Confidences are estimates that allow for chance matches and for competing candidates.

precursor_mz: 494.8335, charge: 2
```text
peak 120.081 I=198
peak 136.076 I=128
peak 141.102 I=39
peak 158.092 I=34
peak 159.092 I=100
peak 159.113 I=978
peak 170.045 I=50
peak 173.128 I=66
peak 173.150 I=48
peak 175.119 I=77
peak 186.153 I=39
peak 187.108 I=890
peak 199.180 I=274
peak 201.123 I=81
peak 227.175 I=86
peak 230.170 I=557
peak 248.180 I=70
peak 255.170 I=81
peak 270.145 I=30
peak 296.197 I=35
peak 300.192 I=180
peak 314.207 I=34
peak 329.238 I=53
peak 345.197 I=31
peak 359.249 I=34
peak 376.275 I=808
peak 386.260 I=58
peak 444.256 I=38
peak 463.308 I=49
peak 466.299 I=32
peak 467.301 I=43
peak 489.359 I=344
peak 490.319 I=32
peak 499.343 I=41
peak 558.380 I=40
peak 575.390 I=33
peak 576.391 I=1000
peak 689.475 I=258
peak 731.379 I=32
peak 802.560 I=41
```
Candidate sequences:
#1 SVIISIK[TMT6plex] (0.50)
#2 SVLISLK[TMT6plex] (0.50)
Measured neutral mass: 987.652 Da
Ion assignments for the leading candidate: 576.391 y3, 159.113 a2, 187.108 b2, 376.275 y1, 230.170 whole tag, 489.359 y2, 199.180 int II-CO, 689.475 y4, 300.192 b3, 227.175 int II, 201.123 int IS, 173.128 int IS-CO, 802.560 y5, 558.380 y3-H2O, 296.197 int IIS-H2O, 359.249 y1-NH3, 314.207 int IIS

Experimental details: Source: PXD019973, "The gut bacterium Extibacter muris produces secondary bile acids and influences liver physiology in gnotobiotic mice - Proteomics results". The sample was sourced from Mus musculus. Experimental condition: material: liver. The peptides come from proteins digested with trypsin. The spectra were recorded on Q Exactive HF.